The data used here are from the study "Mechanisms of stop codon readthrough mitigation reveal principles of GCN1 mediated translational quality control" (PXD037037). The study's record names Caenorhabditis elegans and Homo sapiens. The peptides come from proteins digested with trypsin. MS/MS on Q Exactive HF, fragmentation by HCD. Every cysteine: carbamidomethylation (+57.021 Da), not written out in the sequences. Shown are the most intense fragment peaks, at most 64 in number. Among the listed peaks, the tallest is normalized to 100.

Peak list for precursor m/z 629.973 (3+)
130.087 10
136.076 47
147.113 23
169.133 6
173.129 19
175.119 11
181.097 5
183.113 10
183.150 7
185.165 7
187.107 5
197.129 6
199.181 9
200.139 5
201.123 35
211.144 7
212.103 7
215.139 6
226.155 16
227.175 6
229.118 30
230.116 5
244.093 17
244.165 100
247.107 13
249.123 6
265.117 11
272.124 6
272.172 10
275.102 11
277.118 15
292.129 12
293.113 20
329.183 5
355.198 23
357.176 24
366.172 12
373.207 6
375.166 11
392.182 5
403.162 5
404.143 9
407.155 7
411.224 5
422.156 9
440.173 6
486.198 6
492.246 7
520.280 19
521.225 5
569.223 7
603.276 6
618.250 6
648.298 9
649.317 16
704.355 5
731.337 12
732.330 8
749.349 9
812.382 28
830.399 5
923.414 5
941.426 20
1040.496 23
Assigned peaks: 147.11 = y1 | 244.17 = y2 | 373.21 = y3 | 187.11 = y3++ | 520.28 = y4 | 649.32 = y5 | 812.38 = y6 | 941.43 = y7 | 1040.50 = y8 | 830.40 = y13++ | 229.12 = b2 | 357.18 = b3 | 648.30 = b5 | 749.35 = b6 | 130.09 = y1-NH3 | 226.16 = y2-H2O | 355.20 = y3-H2O | 923.41 = y7-H2O | 731.34 = b6-H2O | 201.12 = a2 | 329.18 = a3 | 244.09 = int DQ | 249.12 = int EF-CO | 265.12 = int EY-CO | 275.10 = int EY-H2O | 277.12 = int EF | 292.13 = int QY | 293.11 = int EY | 392.18 = int VEY | 404.14 = int EYE-H2O | 407.16 = int DQY | 422.16 = int EYE | 492.25 = int YQTV | 521.23 = int VEYE | 569.22 = int EYEF | 136.08 = immonium Y
Proposed sequence: LDQYQTVVEYEFEPK, probability 99%
Mods: none; Chemical formula: C87H126N18O29; Calculated mass: 1886.8938 Da; Intensity explained: 74%; Source protein: Vitellogenin-6 (vit-6, P18948); Location: 1221-1235; Taxon: Caenorhabditis elegans; Measured neutral mass: 1886.897 Da; Order not fixed by the main ion series: L1-D2, Y4-Q5